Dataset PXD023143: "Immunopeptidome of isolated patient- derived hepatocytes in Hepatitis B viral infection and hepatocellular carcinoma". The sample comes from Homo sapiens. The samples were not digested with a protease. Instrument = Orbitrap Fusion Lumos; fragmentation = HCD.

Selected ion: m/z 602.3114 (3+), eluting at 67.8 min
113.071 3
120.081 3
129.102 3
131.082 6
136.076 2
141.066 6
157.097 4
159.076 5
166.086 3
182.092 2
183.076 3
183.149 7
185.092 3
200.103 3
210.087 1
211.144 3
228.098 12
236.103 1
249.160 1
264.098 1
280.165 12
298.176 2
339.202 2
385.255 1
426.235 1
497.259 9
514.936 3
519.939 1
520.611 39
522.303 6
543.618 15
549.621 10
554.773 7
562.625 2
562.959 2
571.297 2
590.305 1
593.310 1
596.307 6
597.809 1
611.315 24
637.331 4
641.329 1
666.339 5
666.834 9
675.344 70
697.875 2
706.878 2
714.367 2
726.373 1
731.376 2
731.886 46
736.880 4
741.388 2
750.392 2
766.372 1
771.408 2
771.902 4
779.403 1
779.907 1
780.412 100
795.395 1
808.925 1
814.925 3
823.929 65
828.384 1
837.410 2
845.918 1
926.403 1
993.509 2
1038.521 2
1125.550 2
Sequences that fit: {"GTSPLQIDRAEDRSIF": "99%"}
Chemical formula: C77H125N23O27
Theoretical neutral mass: 1803.9115 Da
Backbone bonds with an ion: 12 of 15
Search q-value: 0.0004
Precursor neutral mass: 1803.912 Da
Assignments:
m/z 780.412: y13++
m/z 675.344: y11++
m/z 823.929: y14++
m/z 731.886: y12++
m/z 520.611: y13+++
m/z 611.315: y10++
m/z 228.098: b3-H2O
m/z 280.165: int(SPL-H2O)
m/z 549.621: y14+++
m/z 666.834: y11-NH3++
m/z 497.259: y8++
m/z 183.149: int(PL-CO)
m/z 554.773: y9++
m/z 141.066: b2-H2O
m/z 131.082: a2
m/z 522.303: y4
m/z 596.307: precursor-H2O+++
m/z 159.076: b2
m/z 666.339: y11-H2O++
m/z 157.097: int(SP-CO)
m/z 637.331: y5
m/z 771.902: y13-NH3++
m/z 814.925: y14-H2O++
m/z 211.144: int(PL)
m/z 185.092: int(SP)
m/z 120.081: imm(F)
m/z 166.086: y1
m/z 771.408: y13-H2O++
m/z 339.202: int(PLQ)
m/z 837.410: y7
m/z 993.509: y8
m/z 298.176: int(SPL)
m/z 795.395: b8-NH3
m/z 766.372: y6
m/z 426.235: int(SPLQ)